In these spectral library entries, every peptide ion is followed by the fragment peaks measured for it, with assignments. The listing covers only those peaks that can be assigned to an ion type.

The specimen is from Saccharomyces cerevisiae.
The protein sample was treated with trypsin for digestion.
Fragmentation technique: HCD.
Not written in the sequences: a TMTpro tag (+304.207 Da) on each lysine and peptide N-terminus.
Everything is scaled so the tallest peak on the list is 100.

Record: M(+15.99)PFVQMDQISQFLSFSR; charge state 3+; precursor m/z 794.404
175.119; 12 = y1+
262.151; 9 = y2+
305.214; 9 = whole tag
375.133; 13 = QMD internal
452.250; 80 = b1+
496.251; 24 = y4+
609.335; 18 = y5+
696.371; 33 = b3+
731.442; 11 = b4-CH4SO+
756.404; 26 = y6+
859.500; 10 = b5-CH4SO+
884.461; 13 = y7+
923.497; 27 = b5+
971.493; 100 = y8+
1084.577; 30 = y9+
1169.565; 10 = b7+
1195.609; 13 = y10-NH3+
1212.636; 17 = y10+
1327.663; 22 = y11+
1458.705; 19 = y12+
Confidence in the match: 99%

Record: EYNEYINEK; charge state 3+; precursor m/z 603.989
136.076; 77 = Y immonium
226.082; 5 = NE-H2O internal
244.093; 6 = NE internal
305.214; 13 = whole tag
406.263; 11 = a1+
434.258; 22 = b1+
451.321; 39 = y1+
562.353; 6 = y2-H2O+
579.311; 4 = b2-H2O+
580.363; 21 = y2+
597.321; 18 = b2+
677.380; 15 = y3-NH3+
694.406; 47 = y3+
711.364; 39 = b3+
790.464; 8 = y4-NH3+
807.490; 12 = y4+
812.412; 17 = a4+
840.406; 100 = b4+
975.475; 14 = a5+
1003.469; 42 = b5+
Confidence in the match: 99%

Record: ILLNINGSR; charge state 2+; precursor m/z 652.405
158.092; 18 = y1-NH3+
175.119; 39 = y1+
305.214; 31 = whole tag
319.172; 17 = y3+
390.303; 40 = a1+
416.188; 28 = y4-NH3+
418.299; 68 = b1+
531.383; 60 = b2+
643.316; 21 = y6-NH3+
643.400; 17 = p-H2O++
644.467; 50 = b3+
660.342; 27 = y6+
758.510; 85 = b4+
773.426; 36 = y7+
871.594; 26 = b5+
886.510; 100 = y8+
Confidence in the match: 99%

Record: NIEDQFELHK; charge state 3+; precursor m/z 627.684
110.071; 27 = H immonium
120.081; 31 = F immonium
294.693; 29 = y2++
305.214; 37 = whole tag
419.257; 16 = b1+
451.320; 100 = y1+
532.341; 30 = b2+
588.379; 37 = y2+
661.383; 34 = b3+
701.461; 15 = y3+
776.411; 48 = b4+
904.468; 48 = b5+
1051.537; 14 = b6+
1180.578; 37 = b7+
Confidence in the match: 99%

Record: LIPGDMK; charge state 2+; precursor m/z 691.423
305.214; 31 = whole tag
390.304; 20 = a1+
418.299; 100 = b1+
451.320; 35 = y1+
503.387; 10 = a2+
531.383; 55 = b2+
582.361; 21 = y2+
800.484; 7 = b5+
851.460; 64 = y5+
964.544; 7 = y6+
Confidence in the match: 90%